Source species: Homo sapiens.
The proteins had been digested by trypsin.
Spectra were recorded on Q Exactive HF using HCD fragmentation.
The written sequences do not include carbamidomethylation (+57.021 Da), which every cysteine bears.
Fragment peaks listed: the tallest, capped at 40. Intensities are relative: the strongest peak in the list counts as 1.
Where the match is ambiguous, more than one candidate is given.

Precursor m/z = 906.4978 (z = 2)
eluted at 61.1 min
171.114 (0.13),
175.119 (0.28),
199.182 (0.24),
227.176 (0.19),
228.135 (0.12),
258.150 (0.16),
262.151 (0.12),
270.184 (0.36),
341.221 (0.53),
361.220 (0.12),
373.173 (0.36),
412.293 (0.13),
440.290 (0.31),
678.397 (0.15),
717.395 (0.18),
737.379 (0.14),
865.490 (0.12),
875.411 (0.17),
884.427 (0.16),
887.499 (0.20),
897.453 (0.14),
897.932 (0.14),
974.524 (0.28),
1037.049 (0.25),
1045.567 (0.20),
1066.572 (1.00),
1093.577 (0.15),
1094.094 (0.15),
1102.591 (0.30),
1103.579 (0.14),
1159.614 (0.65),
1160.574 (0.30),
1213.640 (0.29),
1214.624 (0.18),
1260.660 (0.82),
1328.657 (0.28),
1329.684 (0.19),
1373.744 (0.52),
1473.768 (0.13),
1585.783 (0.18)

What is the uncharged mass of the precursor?
The m/z less the proton mass (1.00728), all multiplied by 2, is 1810.981 Da.

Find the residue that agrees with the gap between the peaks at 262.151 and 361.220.
The difference is 99.069, which corresponds to valine (V), residue mass 99.068.

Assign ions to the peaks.
- 175.119: y1
- 199.182: a2
- 227.176: b2
- 262.151: y2
- 361.220: y3
- 678.397: y6
- 1066.572: y9
- 1213.640: y10
- 1328.657: y11

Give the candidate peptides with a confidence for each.
IITRDFPQYFAVVSR [good, 90%]
Probable second peptide in the scan: GLVAVITGGASGLGLATAER/2 at m/z 907.02, with b2 171.114, b3 270.184, b4 341.221, b5 440.290, y9 887.499, y10 974.524, y11 1045.567, y12 1102.591, y13 1159.614, y14 1260.660, y15 1373.744